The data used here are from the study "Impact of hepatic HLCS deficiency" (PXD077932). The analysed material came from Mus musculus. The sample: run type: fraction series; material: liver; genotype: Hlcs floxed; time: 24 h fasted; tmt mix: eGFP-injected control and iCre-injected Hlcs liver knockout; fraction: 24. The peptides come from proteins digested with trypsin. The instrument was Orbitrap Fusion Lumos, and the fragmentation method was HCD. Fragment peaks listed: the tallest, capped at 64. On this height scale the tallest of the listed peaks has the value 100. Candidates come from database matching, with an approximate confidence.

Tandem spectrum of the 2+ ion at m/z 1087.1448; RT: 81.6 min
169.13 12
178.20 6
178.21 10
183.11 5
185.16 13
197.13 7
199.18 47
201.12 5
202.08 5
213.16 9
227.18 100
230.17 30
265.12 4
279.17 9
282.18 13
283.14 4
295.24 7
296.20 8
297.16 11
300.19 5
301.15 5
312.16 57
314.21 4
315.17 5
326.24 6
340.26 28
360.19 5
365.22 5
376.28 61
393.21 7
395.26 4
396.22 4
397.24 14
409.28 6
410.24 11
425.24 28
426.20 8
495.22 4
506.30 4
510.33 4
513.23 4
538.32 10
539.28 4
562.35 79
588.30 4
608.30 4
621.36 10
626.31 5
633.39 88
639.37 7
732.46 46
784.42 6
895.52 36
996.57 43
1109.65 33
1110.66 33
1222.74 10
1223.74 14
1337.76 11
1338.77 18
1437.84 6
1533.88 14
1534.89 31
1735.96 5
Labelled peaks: {"376.28": "y1", "562.35": "y2", "633.39": "y3", "732.46": "y4", "895.52": "y5", "996.57": "y6", "1109.65": "y7", "1222.74": "y8", "1337.76": "y9", "1533.88": "y11", "227.18": "b2", "340.26": "b3", "199.18": "a2", "169.13": "int(PV-CO)", "185.16": "int(IV-CO)", "197.13": "int(PV)", "202.08": "int(SN)", "213.16": "int(IV)", "265.12": "int(TY)", "282.18": "int(IVS-H2O)", "283.14": "int(VSN-H2O)", "300.19": "int(IVS)", "301.15": "int(VSN)", "312.16": "int(PVD)", "326.24": "int(LIV)", "425.24": "int(PVDI)", "426.20": "int(NPVD)", "538.32": "int(PVDIL)", "639.37": "int(PVDILT)", "230.17": "whole tag", "1110.66": "y7 13C", "1223.74": "y8 13C", "1338.77": "y9 13C"}
First choice: LLIVSNPVDILTYVAWK[TMT6plex]
P(correct): 99%
Chemical formula: C102[13C]4H170N21[15N]O26; Monoisotopic mass: 2172.2761 Da; Error: -0.5 ppm; Intensity explained: 80%; Source protein: L-lactate dehydrogenase A chain (Ldha, P06151); Residues: 133-149; Organism: Mus musculus; Order not fixed by the main ion series: V4-N6, P7-V8